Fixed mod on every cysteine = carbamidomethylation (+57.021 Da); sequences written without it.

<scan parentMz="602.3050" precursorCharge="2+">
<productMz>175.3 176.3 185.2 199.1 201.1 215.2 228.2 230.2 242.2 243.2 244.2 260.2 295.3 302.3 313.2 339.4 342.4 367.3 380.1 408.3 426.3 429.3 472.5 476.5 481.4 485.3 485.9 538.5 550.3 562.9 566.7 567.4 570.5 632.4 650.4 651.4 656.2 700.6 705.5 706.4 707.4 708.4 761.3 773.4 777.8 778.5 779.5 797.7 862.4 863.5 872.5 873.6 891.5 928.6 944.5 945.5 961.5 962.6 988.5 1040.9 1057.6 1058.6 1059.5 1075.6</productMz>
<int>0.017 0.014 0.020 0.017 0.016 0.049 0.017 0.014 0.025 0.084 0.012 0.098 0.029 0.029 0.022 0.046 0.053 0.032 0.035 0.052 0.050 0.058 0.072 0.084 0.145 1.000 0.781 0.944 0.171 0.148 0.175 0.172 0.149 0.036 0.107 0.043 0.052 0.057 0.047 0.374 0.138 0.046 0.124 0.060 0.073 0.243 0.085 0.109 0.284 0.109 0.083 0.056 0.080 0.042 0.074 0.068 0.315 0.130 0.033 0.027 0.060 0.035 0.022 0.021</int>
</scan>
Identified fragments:
  260.2 y2
  650.4 y5
  778.5 y6
  891.5 y7
  1075.6 y9
  538.5 y9++
  566.7 y10++
  313.2 b4
  426.3 b5
  944.5 b9
  242.2 y2-H2O
  243.2 y2-NH3
  485.3 y4-H2O
  632.4 y5-H2O
  761.3 y6-NH3
  961.5 y8-NH3
  295.3 b4-H2O
  408.3 b5-H2O
  651.4 y5 13C
  779.5 y6 13C
  962.6 y8-NH3 13C
First choice: AGPSLQM[+15.9949]QDLK
Chance of being right: 99%
Elemental formula: C50H86N14O18S
Monoisotopic mass: 1202.5965 Da
Precursor error: -0.9 ppm
Share of listed intensity explained: 49%
Cleavages seen: 6 of 10
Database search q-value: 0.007
Source protein: Pre-mRNA cleavage complex 2 protein Pcf11 (Pcf11, G3X9Z4)
Position in protein: 281-291
Species: Mus musculus
Measured neutral mass: 1202.595 Da
Stretches of unproven order: P3-S4, M7-D9, L10-K11

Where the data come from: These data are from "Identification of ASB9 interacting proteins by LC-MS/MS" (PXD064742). Origin (species): Mus musculus. Sample details: material: testis lysate; treatment: immunoprecipitation with anti-ASB9 antibody; extract: ASB9 immunoprecipitate, in-gel digest. Protease used: trypsin. Source instrument: LTQ Orbitrap Velos. The fragment scans are low resolution (about ±0.5 m/z).